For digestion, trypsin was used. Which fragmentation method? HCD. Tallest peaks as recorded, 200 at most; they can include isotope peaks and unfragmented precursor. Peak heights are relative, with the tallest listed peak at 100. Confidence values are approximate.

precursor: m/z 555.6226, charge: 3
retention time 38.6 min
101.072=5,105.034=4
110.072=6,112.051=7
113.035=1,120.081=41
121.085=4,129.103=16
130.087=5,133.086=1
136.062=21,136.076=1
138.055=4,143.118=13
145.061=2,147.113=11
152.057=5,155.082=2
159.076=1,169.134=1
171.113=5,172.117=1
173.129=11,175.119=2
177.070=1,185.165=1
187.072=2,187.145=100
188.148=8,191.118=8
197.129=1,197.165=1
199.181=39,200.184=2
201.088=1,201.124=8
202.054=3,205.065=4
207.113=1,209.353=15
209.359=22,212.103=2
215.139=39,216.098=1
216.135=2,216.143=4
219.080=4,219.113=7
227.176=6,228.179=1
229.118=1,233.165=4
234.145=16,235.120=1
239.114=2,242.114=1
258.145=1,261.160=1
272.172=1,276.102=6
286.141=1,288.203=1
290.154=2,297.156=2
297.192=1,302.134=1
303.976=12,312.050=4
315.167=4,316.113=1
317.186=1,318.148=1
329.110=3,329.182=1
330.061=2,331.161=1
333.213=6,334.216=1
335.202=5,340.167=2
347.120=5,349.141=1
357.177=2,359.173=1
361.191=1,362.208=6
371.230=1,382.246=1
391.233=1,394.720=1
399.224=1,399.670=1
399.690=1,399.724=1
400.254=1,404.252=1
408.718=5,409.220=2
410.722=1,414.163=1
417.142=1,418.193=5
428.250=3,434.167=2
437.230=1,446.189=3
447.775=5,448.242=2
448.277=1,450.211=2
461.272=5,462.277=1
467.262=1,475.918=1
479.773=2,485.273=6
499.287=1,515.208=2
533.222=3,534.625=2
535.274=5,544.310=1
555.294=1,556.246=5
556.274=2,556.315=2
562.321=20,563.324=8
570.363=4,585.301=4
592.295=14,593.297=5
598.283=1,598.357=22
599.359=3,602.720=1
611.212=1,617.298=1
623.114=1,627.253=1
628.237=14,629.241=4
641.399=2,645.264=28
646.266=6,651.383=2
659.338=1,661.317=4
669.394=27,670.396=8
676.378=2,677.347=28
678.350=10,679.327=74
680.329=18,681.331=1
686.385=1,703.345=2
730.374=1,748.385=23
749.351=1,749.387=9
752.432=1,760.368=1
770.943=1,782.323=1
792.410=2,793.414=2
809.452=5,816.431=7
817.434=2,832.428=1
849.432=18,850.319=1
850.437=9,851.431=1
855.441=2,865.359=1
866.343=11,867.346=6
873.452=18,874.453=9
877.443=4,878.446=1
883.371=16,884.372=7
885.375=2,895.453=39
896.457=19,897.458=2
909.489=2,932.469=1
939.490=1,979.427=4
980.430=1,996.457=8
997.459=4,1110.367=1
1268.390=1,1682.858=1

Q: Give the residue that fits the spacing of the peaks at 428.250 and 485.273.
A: The distance between the peaks is 57.023, which fits the residue mass of glycine (G), 57.021.

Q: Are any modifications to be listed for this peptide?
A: Yes, it is modified: oxidation on M8.

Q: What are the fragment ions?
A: y1-H2O (129.103) | y1-NH3 (130.087) | y1 (147.113) | y2-H2O (216.135) | y2 (234.145) | internal GIS (258.145) | internal AM[Oxidation]G (276.102) | internal DIG (286.141) | b3-H2O (297.156) | internal SDV (302.134) | b3 (315.167) | internal M[Oxidation]GI (318.148) | y7-H2O++ (331.161) | y3 (333.213) | y3 isotope (334.216) | b7++ (335.202) | y7++ (340.167) | internal SGSD (347.120) | internal ADIG (357.177) | internal DIGI (399.224) | a4 (400.254) | b8++ (408.718) | b8++ isotope (409.220) | b4 (428.250) | b9++ (437.230) | y4 (448.242) | b5-H2O (467.262) | b5 (485.273) | y5 (535.274) | a6 (570.363) | y6 (592.295) | y6 isotope (593.297) | b6 (598.357) | b6 isotope (599.359) | a7 (641.399) | b7-H2O (651.383) | y7-H2O (661.317) | b7 (669.394) | b7 isotope (670.396) | y7 (679.327) | y7 isotope (680.329) | y7 2nd isotope (681.331) | b8-CH4SO (752.432) | y16-NH3++ (760.368) | y8 (792.410) | y8 isotope (793.414) | b9-CH4SO (809.452) | b8 (816.431) | b8 isotope (817.434) | y9 (849.432) | y9 isotope (850.437) | b9-H2O (855.441) | b9 (873.452) | b9 isotope (874.453) | y10-CH4SO (932.469)

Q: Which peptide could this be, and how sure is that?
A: KADIGIAM[Oxidation]GISGSDVSK - 99%

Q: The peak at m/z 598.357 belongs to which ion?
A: What appears at m/z 598.357 is b6, namely the first 6 residues (KADIGI), charge 1+.

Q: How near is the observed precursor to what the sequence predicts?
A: The expected m/z is 555.6223, making the error +0.5 ppm.

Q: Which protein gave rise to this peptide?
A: Sodium/potassium-transporting ATPase subunit alpha-2 (Atp1a2, Q6PIE5), residues 724 to 740.